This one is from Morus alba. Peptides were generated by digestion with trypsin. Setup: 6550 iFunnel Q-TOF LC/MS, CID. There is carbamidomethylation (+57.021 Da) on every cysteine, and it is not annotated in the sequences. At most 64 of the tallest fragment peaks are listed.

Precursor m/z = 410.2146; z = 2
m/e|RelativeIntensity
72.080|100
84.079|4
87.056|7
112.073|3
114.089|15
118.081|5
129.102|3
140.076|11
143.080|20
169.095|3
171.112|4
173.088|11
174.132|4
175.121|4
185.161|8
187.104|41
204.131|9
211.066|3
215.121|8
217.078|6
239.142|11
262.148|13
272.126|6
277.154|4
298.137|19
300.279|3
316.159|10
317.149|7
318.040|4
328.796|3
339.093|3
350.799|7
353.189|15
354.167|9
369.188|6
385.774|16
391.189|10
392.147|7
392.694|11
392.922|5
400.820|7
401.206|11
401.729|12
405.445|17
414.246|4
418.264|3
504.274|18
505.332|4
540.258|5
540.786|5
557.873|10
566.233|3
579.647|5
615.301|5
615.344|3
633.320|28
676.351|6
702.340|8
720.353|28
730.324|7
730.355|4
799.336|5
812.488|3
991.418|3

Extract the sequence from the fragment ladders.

The precursor is at m/z 410.2146, its charge is 2+, and its neutral mass is 818.415 Da.

y ions read from the C-terminal end; the starting point is water plus a proton (19.018):
y1 175.121: +156.103 = R
y2 262.148: +87.027 = S
y3 391.189: +129.041 = E
y4 504.274: +113.085 = L/I
y5 633.320: +129.046 = E
y6 720.353: +87.033 = S
The gap from the last y ion to the whole peptide (MH+) is 99.07, which corresponds to V

Sequence matched: VSELESR (theoretical mass 818.413 Da). The ladders do not distinguish L from I.

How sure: confident, 99%
Peaks accounted for: imm. V = 72.080 | b2-18 = 169.095 | y1 = 175.121 | b2 = 187.104 | int(SE) = 217.078 | y2 = 262.148 | b3-18 = 298.137 | y3 = 391.189 | parent-18^2 = 401.206 | y4 = 504.274 | b5-18 = 540.258 | y5-18 = 615.301 | y5 = 633.320 | y6-18 = 702.340 | y6 = 720.353